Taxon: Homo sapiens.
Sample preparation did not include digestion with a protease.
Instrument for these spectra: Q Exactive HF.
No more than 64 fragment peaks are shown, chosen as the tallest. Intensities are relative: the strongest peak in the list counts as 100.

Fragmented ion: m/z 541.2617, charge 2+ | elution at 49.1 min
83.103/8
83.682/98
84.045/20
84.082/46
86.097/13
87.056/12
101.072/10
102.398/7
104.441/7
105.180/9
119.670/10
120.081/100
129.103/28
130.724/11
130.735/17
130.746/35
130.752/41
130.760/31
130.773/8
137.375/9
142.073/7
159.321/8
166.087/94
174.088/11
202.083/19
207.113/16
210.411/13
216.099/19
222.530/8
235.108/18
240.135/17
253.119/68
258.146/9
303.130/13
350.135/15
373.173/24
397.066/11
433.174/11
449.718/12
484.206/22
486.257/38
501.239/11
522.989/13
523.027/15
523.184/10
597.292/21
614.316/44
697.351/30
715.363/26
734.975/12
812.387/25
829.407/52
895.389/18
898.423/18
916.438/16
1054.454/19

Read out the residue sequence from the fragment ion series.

At charge 2+, a precursor m/z of 541.2617 gives a neutral mass of 1080.509 Da.

From a start of one proton (1.007), the b ions read from the N-terminal end:
b2 258.146: +257.139 = a mass that would fit E + K, or R + T
b3 373.173: +115.027 = D
b4 486.257: +113.084 = L/I
b5 614.316: +128.059 = Q
b6 715.363: +101.047 = T
b7 829.407: +114.044 = N
b8 916.438: +87.031 = S
What remains between the final b ion and the whole peptide (MH+, less water)? 147.07 = F

That gives (257.139 Da)DLQTNSF; these steps do not settle the rest. L is written for L/I.

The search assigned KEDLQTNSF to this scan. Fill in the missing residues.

257.139: KE, 257.138 by calculation
Its calculated mass is 1080.509 Da, and the precursor gives 1080.509.

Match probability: 99%
Peak annotations: 84.045 is immonium E-H2O, 84.082 is immonium K-NH3, 86.097 is immonium L/I, 87.056 is immonium N, 101.072 is immonium Q, 120.081 is immonium F, 166.087 is y1, 174.088 is NS-CO internal, 202.083 is NS internal, 216.099 is TN internal, 235.108 is y2-H2O, 240.135 is b2-H2O, 253.119 is y2, 258.146 is b2, 303.130 is TNS internal, 350.135 is y3-NH3, 373.173 is b3, 449.718 is b8-H2O++, 486.257 is b4, 597.292 is b5-NH3, 614.316 is b5, 697.351 is b6-H2O, 715.363 is b6, 812.387 is b7-NH3, 829.407 is b7, 898.423 is b8-H2O, 916.438 is b8